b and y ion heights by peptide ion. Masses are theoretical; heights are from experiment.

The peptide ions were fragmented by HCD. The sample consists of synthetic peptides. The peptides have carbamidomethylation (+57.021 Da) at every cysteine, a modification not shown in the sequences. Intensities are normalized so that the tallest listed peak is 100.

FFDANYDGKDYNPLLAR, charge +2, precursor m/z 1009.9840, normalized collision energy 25
175.119	28	y1+
246.156	35	y2+
295.144	15	b2+
359.240	20	y3+
410.171	43	b3+
472.324	4	y4+
481.208	15	b4+
569.377	68	y5+
573.817	4	y10++
595.251	20	b5+
631.330	5	y11++
683.420	31	y6+
712.862	9	y12++
758.314	21	b6+
769.884	32	y13++
774.326	1	b13++
805.402	100	y14++
830.868	1	b14++
846.483	47	y7+
862.916	74	y15++
873.341	32	b7+
930.363	4	b8+
936.450	15	y16++
961.510	73	y8+
1058.458	11	b9+
1089.605	11	y9+
1146.627	70	y10+
1173.485	21	b10+
1261.654	53	y11+
1336.548	7	b11+
1424.717	26	y12+
1450.591	13	b12+
1538.760	16	y13+
1609.797	3	y14+
1660.728	3	b14+
1724.824	5	y15+
1773.812	4	b15+
1844.849	4	b16+

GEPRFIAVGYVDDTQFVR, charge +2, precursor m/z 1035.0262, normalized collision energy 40
175.119	66	y1+
187.071	4	b2+
274.187	7	y2+
421.256	10	y3+
440.225	23	b4+
549.314	9	y4+
587.294	7	b5+
650.362	100	y5+
700.378	5	b6+
765.389	51	y6+
771.415	11	b7+
870.483	13	b8+
880.416	6	y7+
927.505	15	b9+
941.994	70	y16++
979.484	8	y8+
1090.568	15	b10+
1142.548	5	y9+
1189.636	6	b11+
1199.569	33	y10+
1298.638	19	y11+
1304.663	17	b12+
1369.675	25	y12+
1419.690	22	b13+
1482.759	11	y13+
1629.827	11	y14+
1648.797	3	b15+

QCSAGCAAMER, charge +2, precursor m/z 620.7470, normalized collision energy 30
175.119	18	y1+
289.096	20	b2+
304.162	12	y2+
369.157	5	y6++
376.129	4	b3+
435.202	19	y3+
476.702	2	y9++
504.187	5	b5+
506.239	30	y4+
577.276	40	y5+
737.307	31	y6+
794.328	100	y7+
865.365	43	y8+
952.398	90	y9+
1112.428	10	y10+